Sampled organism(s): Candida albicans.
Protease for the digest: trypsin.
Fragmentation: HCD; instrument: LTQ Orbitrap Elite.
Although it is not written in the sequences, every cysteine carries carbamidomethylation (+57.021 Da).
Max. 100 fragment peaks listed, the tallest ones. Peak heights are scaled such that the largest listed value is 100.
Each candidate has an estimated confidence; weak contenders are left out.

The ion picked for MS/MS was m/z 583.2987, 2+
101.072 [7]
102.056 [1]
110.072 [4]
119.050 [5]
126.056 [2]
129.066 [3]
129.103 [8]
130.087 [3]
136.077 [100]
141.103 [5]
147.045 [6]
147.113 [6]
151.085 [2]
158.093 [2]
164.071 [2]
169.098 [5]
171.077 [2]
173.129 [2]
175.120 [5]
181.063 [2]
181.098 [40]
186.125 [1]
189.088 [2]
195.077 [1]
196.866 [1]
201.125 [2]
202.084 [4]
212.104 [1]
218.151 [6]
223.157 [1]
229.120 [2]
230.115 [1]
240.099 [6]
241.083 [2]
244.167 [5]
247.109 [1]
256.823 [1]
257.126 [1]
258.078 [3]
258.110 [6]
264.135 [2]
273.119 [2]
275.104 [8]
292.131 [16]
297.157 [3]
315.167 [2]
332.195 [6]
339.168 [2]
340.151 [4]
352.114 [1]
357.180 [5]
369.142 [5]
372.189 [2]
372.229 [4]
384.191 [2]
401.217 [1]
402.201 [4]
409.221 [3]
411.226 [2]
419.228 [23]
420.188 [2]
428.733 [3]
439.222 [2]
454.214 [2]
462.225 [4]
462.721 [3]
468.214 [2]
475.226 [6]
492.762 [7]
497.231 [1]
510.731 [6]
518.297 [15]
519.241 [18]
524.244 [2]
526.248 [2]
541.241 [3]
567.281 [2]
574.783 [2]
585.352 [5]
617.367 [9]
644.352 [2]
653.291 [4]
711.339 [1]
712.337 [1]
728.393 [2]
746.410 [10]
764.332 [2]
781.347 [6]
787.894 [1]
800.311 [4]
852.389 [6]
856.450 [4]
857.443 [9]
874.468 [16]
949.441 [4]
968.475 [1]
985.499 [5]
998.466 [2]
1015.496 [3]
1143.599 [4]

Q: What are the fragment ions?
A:
  101.072 immonium Q
  102.056 immonium E
  129.103 y1-H2O
  130.087 y1-NH3
  136.077 immonium Y
  147.113 y1
  201.125 y2-NH3
  202.084 SN internal
  218.151 y2
  229.120 EV internal
  230.115 QE-CO internal
  240.099 QE-H2O internal
  257.126 QQ internal
  258.110 QE internal
  264.135 a2
  273.119 SNA internal
  275.104 b2-NH3
  292.131 b2
  315.167 y3-NH3
  332.195 y3
  339.168 QEV-H2O internal
  357.180 QEV internal
  372.189 VSNA internal
  401.217 y4-H2O
  402.201 y4-NH3
  419.228 y4
  420.188 b3
  428.733 y8-H2O++
  492.762 y9-H2O++
  518.297 y5
  574.783 precursor-NH3++
  617.367 y6
  728.393 y7-H2O
  746.410 y7
  856.450 y8-H2O
  857.443 y8-NH3
  874.468 y8
  985.499 y9-NH3

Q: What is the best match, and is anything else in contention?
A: YQQEVVSNAK (confident)